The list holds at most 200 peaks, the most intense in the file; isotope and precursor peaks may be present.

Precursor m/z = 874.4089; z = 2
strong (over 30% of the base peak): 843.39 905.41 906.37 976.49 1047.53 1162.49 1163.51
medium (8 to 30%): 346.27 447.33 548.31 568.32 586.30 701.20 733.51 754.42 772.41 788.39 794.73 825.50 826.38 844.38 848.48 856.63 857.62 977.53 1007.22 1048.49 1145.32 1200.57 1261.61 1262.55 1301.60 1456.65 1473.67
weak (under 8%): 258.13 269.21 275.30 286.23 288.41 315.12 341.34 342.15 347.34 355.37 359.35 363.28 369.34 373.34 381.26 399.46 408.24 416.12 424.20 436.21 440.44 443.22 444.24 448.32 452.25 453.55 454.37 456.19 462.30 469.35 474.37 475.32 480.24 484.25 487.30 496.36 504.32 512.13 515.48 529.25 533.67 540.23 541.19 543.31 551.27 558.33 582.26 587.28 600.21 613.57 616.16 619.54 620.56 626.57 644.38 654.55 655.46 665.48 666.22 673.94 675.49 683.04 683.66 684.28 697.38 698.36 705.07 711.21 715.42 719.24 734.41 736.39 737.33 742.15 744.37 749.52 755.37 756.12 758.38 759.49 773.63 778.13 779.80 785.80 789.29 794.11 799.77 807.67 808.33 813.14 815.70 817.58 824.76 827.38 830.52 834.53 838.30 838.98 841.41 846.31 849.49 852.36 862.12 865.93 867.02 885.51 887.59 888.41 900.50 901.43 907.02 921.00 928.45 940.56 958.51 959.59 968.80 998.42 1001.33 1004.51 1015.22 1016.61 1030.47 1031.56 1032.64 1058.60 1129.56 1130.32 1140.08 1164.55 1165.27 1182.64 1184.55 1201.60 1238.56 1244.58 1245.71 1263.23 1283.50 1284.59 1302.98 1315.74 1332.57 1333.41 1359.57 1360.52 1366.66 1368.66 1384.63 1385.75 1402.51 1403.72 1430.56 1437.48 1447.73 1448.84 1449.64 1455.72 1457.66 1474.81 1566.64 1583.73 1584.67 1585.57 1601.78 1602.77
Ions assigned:
| m/z | ion |
|---|---|
| 905.41 | y_9 |
| 1162.49 | y_12 |
| 976.49 | y_10 |
| 843.39 | b_9 |
| 1163.51 | y_12 M+1 |
| 906.37 | y_9 M+1 |
| 1047.53 | y_11 |
| 1261.61 | y_13 |
| 1262.55 | y_13 M+1 |
| 701.20 | b_7 |
| 825.50 | b_9-H2O |
| 772.41 | b_8 |
| 1301.60 | b_14 |
| 977.53 | y_10 M+1 |
| 754.42 | b_8-H2O |
| 848.48 | y_8 |
| 788.39 | y_16++ |
| 844.38 | b_9 M+1 |
| 586.30 | b_6 |
| 733.51 | y_7 |
| 1456.65 | b_16-NH3 |
| 1048.49 | y_11 M+1 |
| 568.32 | b_6-H2O |
| 548.31 | y_5 |
| 1473.67 | b_16 |
| 346.27 | y_3 |
| 447.33 | y_4 |
| 1200.57 | b_13 |
| 900.50 | b_10 |
| 1201.60 | b_13 M+1 |
| 1601.78 | b_17 |
| 1332.57 | y_14 |
| 558.33 | a_6 |
| 1447.73 | y_15 |
| 487.30 | b_5 |
| 888.41 | y_9-NH3 |
| 1602.77 | b_17 M+1 |
| 734.41 | y_7 M+1 |
| 1030.47 | y_11-NH3 |
| 1333.41 | y_14 M+1 |
| 1284.59 | b_14-NH3 |
| 849.49 | y_8 M+1 |
| 1384.63 | b_15-H2O |
| 1457.66 | b_16-NH3 M+1 |
| 1474.81 | b_16 M+1 |
| 1583.73 | b_17-H2O |
| 1129.56 | b_12 |
| 1385.75 | b_15-H2O M+1 |
| 448.32 | y_4 M+1 |
| 1031.56 | y_11-NH3 M+1 |
| 416.12 | b_4 |
| 587.28 | b_6 M+1 |
| 901.43 | b_10 M+1 |
Top hit: TAQDAVDAAGDNATTAQK
Estimated probability: 99%
Calculated mass: 1746.8020 Da; Mass error: +0.7 ppm; Cleavages seen: 16 of 17; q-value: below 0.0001; Measured neutral mass: 1746.803 Da

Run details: Species in the dataset: Bathymodiolus thermophilus and Bathymodiolus azoricus. Experimental condition: material: gill tissue. Proteolysis was carried out with trypsin. Fragments were measured at unit resolution, so match them within 0.5 m/z.